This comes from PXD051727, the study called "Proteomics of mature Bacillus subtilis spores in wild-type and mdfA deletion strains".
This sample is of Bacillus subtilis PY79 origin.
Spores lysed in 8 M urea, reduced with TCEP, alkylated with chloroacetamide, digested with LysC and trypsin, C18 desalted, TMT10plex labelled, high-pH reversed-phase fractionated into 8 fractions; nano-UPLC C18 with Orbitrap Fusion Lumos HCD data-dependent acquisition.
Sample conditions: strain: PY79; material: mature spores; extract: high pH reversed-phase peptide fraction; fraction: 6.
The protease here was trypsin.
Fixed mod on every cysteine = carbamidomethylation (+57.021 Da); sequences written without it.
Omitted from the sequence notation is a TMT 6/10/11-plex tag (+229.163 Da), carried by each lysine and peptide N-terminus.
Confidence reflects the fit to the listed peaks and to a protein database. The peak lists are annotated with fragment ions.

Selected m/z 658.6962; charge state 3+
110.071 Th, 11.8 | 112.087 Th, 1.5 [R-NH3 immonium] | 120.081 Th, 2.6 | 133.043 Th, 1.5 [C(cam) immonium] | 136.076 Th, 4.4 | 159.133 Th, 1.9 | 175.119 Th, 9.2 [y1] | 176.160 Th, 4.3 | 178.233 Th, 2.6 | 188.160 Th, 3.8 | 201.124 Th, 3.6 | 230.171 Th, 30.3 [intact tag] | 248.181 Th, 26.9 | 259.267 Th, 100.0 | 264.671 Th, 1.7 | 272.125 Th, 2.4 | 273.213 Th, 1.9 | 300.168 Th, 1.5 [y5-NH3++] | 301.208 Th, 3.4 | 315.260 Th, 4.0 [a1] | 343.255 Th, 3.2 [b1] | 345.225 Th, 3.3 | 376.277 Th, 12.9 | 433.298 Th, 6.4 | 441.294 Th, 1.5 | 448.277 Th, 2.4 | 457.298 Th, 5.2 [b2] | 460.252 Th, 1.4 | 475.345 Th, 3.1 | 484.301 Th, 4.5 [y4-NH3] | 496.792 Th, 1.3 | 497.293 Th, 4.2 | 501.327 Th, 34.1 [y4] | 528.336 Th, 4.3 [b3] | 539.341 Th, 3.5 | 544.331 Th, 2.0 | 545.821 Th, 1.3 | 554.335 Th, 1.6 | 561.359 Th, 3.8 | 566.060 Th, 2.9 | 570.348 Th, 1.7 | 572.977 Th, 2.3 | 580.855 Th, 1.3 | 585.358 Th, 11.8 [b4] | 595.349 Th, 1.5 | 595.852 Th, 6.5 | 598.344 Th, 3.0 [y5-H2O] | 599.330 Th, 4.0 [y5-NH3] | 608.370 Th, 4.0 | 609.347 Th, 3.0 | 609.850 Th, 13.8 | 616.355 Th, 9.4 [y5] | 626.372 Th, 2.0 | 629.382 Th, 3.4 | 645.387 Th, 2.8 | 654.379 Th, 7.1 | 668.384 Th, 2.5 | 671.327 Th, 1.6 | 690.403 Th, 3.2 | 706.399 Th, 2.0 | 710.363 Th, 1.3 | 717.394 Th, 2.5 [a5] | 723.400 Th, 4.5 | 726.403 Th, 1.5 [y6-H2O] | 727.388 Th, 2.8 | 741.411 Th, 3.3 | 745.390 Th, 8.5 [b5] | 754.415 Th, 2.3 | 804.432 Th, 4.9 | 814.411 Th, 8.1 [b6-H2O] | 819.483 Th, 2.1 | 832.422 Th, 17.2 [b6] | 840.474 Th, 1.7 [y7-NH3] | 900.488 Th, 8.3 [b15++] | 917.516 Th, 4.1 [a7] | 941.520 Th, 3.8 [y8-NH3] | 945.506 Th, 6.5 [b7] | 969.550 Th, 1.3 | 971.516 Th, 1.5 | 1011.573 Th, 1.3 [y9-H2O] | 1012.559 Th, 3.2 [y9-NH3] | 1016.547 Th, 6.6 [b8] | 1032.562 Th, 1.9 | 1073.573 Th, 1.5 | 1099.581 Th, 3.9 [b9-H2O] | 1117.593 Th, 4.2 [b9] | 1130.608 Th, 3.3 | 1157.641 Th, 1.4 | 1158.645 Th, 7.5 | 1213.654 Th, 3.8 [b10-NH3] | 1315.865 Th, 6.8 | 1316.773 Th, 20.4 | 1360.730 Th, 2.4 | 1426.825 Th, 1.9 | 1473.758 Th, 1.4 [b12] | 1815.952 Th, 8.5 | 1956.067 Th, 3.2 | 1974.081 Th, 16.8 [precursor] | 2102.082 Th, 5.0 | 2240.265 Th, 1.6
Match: LNAGCSLATLQDGLRR - 99%
PTMs: only the fixed ones | Theoretical neutral mass: 1973.0679 Da | Error: -0.6 ppm | Explained intensity: 38% | Measured neutral mass: 1973.067 Da